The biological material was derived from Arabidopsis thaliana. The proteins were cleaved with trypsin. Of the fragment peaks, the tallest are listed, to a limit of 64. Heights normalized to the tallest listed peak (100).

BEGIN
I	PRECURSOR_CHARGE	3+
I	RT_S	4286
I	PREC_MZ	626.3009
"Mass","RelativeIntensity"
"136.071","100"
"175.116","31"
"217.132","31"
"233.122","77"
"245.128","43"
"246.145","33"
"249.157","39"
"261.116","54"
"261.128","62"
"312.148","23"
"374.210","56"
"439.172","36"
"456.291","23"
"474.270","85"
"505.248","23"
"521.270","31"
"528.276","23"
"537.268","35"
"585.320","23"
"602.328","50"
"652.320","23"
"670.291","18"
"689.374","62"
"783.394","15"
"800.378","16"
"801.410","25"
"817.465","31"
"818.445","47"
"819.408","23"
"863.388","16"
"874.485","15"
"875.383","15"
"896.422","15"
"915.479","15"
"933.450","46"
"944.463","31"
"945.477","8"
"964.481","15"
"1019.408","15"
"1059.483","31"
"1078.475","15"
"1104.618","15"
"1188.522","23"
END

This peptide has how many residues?
Its length is 15 residues.

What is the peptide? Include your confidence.
YPFPYLYDESQEVAR
Confidence in the match: 99%

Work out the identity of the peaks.
m/z 474.270: y4
m/z 261.128: b2
m/z 689.374: y6
m/z 374.210: internal-PYL
m/z 602.328: y5
m/z 933.450: y8
m/z 944.463: b7
m/z 1059.483: b8
m/z 175.116: y1
m/z 505.248: b4
m/z 1188.522: b9
m/z 800.378: y7-18
m/z 1078.475: y9-18